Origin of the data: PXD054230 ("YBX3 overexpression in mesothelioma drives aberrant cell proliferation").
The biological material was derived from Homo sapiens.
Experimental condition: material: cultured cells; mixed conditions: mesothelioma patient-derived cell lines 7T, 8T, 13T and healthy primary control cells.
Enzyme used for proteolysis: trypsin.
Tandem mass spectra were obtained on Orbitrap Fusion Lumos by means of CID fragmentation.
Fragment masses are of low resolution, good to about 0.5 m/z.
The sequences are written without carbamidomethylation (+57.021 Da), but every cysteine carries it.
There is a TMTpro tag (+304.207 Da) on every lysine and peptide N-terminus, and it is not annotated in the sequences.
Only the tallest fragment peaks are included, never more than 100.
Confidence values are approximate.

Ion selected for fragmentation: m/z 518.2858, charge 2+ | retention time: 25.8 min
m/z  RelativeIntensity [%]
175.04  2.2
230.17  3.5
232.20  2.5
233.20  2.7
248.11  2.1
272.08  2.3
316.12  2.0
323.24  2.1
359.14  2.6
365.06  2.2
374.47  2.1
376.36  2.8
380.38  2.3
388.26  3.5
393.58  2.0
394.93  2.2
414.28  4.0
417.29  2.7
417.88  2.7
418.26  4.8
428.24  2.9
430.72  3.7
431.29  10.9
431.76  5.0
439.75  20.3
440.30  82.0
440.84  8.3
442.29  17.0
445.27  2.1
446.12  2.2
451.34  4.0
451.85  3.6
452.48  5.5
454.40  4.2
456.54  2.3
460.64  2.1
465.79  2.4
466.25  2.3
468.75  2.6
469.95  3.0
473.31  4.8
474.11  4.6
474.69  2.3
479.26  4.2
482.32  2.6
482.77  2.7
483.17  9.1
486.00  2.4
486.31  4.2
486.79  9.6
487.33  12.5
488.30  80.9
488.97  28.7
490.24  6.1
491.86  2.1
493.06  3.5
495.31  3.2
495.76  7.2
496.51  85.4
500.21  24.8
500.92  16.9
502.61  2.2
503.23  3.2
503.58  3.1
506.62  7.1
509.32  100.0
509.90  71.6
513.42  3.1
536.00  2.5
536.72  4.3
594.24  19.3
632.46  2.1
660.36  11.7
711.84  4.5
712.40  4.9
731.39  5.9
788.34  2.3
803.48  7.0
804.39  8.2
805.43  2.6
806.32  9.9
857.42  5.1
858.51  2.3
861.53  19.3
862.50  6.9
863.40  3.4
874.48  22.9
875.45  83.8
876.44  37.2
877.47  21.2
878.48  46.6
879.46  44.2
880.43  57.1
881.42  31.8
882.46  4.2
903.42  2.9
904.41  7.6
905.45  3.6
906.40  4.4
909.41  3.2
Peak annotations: 175.04 = y1 +R, 232.20 = y2 +G, 594.24 = y6, 442.29 = b1 +H, 513.42 = b2 +A, 660.36 = b3 +F, 804.39 = b5 +SG, 861.53 = b6 +G, 431.29 = b6++, 495.31 = b2-H2O, 414.28 = a1, 632.46 = a3, 509.32 = precursor-H2O++, 805.43 = b5 iso1, 862.50 = b6 iso1
Assignment: HAFSGGR
Estimated probability: 90%
Formula: C39[13C]7H71N13[15N]2O12
Theoretical neutral mass: 1034.5582 Da
Intensity explained: 17%
Cleavages seen: 5 of 6
Taxon: Homo sapiens